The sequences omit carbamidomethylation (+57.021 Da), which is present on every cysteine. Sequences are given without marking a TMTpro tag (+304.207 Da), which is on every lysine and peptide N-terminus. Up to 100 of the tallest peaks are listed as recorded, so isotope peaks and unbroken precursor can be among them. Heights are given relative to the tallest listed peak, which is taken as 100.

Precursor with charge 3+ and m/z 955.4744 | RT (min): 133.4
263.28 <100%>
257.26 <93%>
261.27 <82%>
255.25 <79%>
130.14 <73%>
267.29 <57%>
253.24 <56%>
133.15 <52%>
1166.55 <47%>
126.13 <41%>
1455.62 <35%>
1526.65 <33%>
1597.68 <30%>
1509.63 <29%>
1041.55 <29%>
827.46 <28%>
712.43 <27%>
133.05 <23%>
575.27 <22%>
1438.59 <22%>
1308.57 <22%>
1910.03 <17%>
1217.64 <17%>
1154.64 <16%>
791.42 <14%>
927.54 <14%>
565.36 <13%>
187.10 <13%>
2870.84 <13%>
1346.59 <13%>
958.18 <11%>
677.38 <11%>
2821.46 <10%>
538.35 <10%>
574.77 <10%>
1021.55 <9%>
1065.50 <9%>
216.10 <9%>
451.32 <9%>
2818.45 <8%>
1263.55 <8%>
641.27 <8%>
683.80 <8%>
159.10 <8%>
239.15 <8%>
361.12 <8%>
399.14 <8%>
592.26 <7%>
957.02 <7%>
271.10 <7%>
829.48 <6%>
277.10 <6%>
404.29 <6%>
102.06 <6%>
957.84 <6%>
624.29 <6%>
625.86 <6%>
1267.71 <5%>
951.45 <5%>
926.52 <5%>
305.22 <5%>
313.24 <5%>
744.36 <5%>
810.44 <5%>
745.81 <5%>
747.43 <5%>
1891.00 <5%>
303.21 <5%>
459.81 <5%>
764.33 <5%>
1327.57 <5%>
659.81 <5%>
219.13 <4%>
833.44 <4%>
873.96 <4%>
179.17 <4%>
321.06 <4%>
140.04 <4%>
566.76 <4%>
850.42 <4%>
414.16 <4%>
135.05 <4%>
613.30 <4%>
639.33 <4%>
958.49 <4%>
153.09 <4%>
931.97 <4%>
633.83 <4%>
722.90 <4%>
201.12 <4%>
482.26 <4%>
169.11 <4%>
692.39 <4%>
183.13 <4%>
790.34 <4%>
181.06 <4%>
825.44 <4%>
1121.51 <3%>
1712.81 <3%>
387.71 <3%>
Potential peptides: {"VSADNCNTCEAALLDVDFNK": "99%"}
Theoretical neutral mass: 2863.3977 Da; Explained intensity: 38%; Cleavages seen: 15 of 19; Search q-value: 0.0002; Precursor neutral mass: 2863.401 Da
Annotated peaks:
451.32 → y1
565.36 → y2
712.43 → y3
827.46 → y4
926.52 → y5
1041.55 → y6
1154.64 → y7
1267.71 → y8
677.38 → b4
791.42 → b5
951.45 → b6
1065.50 → b7
1166.55 → b8
1455.62 → b10
1526.65 → b11
1597.68 → b12
810.44 → y4-NH3
625.86 → y8-NH3(2+)
1308.57 → b9-H2O
1438.59 → b10-NH3
1509.63 → b11-NH3
126.13 → reporter
130.14 → reporter
133.15 → reporter

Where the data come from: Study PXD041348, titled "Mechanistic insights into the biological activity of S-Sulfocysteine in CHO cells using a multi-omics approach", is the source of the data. Derived from Cricetulus griseus. Sample conditions: run type: fraction series; strain: CHO-K1 GS; material: cells; extract: tryptic peptides, high pH reversed-phase fraction; fraction: fraction 2. The digest was prepared with trypsin. Tandem mass spectra were obtained on timsTOF Pro.